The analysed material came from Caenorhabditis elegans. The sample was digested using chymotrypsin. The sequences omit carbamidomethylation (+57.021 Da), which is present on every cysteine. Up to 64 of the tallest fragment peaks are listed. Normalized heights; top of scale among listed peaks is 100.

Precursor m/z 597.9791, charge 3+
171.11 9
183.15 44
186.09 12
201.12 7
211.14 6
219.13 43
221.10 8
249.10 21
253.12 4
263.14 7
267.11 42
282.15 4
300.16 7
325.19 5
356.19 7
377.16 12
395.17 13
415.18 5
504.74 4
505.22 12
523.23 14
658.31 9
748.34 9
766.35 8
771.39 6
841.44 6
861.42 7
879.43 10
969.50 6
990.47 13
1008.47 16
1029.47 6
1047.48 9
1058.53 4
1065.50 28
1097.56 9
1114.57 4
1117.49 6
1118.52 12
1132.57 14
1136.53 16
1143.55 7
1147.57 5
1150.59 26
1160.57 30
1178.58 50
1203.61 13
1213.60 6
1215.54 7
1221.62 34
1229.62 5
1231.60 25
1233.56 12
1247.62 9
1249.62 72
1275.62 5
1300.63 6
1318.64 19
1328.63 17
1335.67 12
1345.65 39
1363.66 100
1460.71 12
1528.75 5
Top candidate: EHQQKDLEGLANPIIS
Reliability: near certain
Modified residues: none
Error: -0.4 ppm
Intensity explained: 77%
Backbone bonds with an ion: 12 of 15
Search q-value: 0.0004
Taxon: Caenorhabditis elegans
Specificity: one end was not made by the enzyme
Stretches of unproven order: E1-H2, K5-D6, I15-S16
Identified fragments:
- 171.11: internal GL
- 183.15: internal PI-28
- 186.09: internal AN
- 201.12: y2-18
- 211.14: internal PI
- 219.13: y2
- 249.10: b2-18
- 267.11: b2
- 282.15: internal LEG-18
- 300.16: internal LEG
- 325.19: internal NPI
- 356.19: internal GLAN
- 377.16: b3-18
- 395.17: b3
- 415.18: internal DLEG
- 504.74: b8^2
- 505.22: b4-18
- 523.23: b4
- 748.34: b6-18
- 766.35: b6
- 861.42: b7-18
- 879.43: b7
- 990.47: b8-18
- 1008.47: b8
- 1047.48: b9-18
- 1065.50: b9
- 1150.59: a10
- 1160.57: b10-18
- 1178.58: b10
- 1221.62: a11
- 1231.60: b11-18
- 1249.62: b11
- 1335.67: a12
- 1345.65: b12-18
- 1363.66: b12
- 1460.71: b13